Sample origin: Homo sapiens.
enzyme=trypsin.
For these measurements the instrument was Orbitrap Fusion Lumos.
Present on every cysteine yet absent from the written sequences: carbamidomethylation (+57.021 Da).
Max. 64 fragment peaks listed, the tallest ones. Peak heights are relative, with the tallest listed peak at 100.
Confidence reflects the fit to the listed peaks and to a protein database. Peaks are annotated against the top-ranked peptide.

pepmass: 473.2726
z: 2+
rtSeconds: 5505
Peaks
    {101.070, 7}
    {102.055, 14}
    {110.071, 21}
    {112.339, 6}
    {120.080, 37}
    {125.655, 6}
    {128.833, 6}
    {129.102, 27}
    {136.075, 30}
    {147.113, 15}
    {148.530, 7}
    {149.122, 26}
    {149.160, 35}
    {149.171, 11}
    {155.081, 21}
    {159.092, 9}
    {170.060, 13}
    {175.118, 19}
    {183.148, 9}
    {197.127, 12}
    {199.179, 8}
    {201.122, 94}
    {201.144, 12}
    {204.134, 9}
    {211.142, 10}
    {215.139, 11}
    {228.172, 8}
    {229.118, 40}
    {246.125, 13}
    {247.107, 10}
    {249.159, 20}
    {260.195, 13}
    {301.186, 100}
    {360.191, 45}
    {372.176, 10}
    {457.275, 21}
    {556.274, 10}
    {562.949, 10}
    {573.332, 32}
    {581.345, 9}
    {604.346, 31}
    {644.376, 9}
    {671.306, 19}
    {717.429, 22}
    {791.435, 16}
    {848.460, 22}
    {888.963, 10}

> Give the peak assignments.
y_1 (147.113); y_2 (204.134); y_3 (301.186); y_5 (457.275); y_6 (604.346); y_7 (717.429); b_2 (229.118); y_1-H2O (129.102); a_2 (201.122); Imm-F (120.080)

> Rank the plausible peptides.
DLLFGVPGK 0.99

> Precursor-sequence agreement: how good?
The expected m/z is 473.2738, making the error -2.6 ppm.